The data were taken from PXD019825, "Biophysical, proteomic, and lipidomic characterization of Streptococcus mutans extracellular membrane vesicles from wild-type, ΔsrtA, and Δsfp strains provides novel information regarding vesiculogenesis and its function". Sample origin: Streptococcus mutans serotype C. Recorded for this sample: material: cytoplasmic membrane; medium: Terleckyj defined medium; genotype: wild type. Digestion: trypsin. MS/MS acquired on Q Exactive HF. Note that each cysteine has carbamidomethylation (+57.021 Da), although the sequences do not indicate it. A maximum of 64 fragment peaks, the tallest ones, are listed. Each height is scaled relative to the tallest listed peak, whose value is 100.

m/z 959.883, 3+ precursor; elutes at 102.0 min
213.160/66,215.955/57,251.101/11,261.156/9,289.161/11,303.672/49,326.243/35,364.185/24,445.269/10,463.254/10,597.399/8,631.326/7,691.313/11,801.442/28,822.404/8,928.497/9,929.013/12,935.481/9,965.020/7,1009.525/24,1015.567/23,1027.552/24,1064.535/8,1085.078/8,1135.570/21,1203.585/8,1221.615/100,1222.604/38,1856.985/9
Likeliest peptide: LVLVTAINPTPAGEGKSTITIGLADALNK
How sure: fairly high
Mods: none
Bond coverage: 10 of 28
Protein: Formate--tetrahydrofolate ligase (fhs, Q59925)
Measured neutral mass: 2876.627 Da
What each peak is: 213.160 is b2; 261.156 is y2; 326.243 is b3; 445.269 is y4; 597.399 is b6; 631.326 is y6; 801.442 is y8; 928.497 is y19++; 1015.567 is y10; 1027.552 is y21++